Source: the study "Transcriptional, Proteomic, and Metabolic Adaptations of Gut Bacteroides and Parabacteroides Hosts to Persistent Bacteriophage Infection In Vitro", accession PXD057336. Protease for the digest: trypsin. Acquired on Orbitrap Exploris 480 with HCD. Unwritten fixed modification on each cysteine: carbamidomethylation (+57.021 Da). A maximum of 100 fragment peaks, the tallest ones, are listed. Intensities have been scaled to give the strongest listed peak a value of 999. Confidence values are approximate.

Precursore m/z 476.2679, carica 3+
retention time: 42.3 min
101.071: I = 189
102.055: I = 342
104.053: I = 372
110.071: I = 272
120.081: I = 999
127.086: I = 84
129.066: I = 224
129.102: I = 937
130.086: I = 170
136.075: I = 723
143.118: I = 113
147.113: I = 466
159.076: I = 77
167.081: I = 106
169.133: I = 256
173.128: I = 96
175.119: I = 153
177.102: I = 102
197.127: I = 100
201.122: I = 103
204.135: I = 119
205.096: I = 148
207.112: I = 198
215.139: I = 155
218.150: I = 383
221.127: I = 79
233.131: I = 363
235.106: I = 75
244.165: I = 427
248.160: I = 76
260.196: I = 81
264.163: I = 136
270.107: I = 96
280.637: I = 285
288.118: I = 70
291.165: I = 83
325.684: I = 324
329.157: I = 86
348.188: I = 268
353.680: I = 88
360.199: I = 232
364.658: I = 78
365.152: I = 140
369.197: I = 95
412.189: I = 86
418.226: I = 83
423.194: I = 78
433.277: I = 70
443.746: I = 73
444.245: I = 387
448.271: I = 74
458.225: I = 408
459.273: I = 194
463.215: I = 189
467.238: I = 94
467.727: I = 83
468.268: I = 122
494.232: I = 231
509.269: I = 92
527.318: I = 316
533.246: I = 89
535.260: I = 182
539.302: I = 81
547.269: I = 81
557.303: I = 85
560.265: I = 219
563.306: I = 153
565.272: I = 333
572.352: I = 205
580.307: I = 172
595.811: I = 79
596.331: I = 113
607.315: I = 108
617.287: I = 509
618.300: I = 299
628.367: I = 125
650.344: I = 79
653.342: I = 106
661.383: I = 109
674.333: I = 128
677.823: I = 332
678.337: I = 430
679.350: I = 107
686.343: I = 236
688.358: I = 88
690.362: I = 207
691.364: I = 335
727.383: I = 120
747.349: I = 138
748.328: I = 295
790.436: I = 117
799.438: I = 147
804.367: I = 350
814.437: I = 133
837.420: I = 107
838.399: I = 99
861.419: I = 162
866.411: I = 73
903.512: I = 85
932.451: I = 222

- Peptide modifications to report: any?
  The answer is no.

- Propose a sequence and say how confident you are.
  KQQTAEITPSVPK
How sure: very high, 99%
Could also be: nothing close

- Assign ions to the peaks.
  101.071	Imm-Q
102.055	Imm-E
120.081	b2-H2O^2
129.102	y1-H2O
130.086	y1-NH3
147.113	y1
244.165	y2
264.163	y5^2
527.318	y5
557.303	b5
628.367	y6
686.343	b6
799.438	b7

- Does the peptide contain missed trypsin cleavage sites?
  1, located after K1.